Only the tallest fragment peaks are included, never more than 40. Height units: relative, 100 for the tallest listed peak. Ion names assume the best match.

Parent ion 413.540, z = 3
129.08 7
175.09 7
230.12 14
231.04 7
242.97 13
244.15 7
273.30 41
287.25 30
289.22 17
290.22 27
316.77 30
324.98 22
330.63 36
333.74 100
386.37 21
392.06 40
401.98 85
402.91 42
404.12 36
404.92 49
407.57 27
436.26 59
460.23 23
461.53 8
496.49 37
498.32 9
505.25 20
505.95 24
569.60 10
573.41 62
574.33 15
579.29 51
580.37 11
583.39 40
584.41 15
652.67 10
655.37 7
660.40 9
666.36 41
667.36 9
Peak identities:
mz,ion
175.09,y1
289.22,y2
436.26,y3
579.29,y4
290.22,y4 2+
666.36,y5
333.74,y5 2+
505.25,y8 2+
569.60,y9 2+
230.12,b2
460.23,b4
573.41,b5
287.25,b5 2+
660.40,b6
330.63,b6 2+
407.57,precursor-H2O 3+
574.33,b5 isotope
580.37,y4 isotope
667.36,y5 isotope
First choice: TKTEISE(+14.02)M(+15.99)NR (strong)
Modified residues: methylation on E7 and oxidation on M8; Calculated mass: 1237.5973 Da; Residues the ladder does not order: T3-E4

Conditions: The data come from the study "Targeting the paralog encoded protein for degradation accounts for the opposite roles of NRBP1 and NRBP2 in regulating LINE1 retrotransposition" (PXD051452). Biological source: Homo sapiens. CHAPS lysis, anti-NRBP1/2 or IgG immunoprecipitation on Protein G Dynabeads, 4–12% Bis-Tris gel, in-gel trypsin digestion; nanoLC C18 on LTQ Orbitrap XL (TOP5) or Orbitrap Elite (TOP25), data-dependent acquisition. The protein sample was treated with trypsin for digestion. Fragments were measured at unit resolution, so match them within 0.5 m/z.